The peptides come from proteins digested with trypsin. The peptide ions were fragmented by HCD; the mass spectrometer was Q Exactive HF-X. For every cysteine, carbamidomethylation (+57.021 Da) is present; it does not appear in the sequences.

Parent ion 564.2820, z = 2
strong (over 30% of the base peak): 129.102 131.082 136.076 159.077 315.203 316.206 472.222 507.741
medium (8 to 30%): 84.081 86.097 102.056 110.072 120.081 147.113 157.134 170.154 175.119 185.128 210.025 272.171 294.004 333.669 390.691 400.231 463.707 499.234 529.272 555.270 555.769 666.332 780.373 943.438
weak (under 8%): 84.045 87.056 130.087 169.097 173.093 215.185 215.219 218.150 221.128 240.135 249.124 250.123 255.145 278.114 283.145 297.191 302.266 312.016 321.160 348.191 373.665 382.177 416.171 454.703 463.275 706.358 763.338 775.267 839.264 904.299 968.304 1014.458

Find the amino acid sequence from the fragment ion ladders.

A neutral mass of 1126.549 Da follows from the precursor at m/z 564.2820 with charge 2+.

From the C-terminus, the y series, with water plus one proton (19.018) as its origin:
y1 175.119: +156.101 = R
y2 272.171: +97.052 = P
y3 400.231: +128.060 = Q
y4 529.272: +129.041 = E
y5 666.332: +137.060 = H
y6 780.373: +114.041 = N
y7 943.438: +163.065 = Y
From the final y ion to the whole peptide (MH+): 184.12 = a mass that would fit A + L/I

Beginning at a proton (1.007), read the b ions from the N-terminus:
b2 185.128: +184.121 = a mass that would fit A + L/I
b3 348.191: +163.063 = Y

What the steps support is [184.121 Da]YNHEQPR; they leave the rest open.

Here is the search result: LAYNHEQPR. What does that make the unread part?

Gap 184.121 -> LA (184.121)
Its calculated mass is 1126.552 Da, and the precursor gives 1126.549.

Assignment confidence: 99%
Peak annotations: y1 175.12, y2 272.17, y3 400.23, y4 529.27, y5 666.33, y5^2+ 333.67, y6 780.37, y6^2+ 390.69, y7 943.44, y7^2+ 472.22, y8^2+ 507.74, b2 185.13, b3 348.19, y2-17 255.15, y6-17^2+ 382.18, y7-17^2+ 463.71, a2 157.13, precursor-17^2+ 555.77, int(YN) 278.11, E-18 immonium 84.05, L/I immonium 86.10, N immonium 87.06, E immonium 102.06, H immonium 110.07, Y immonium 136.08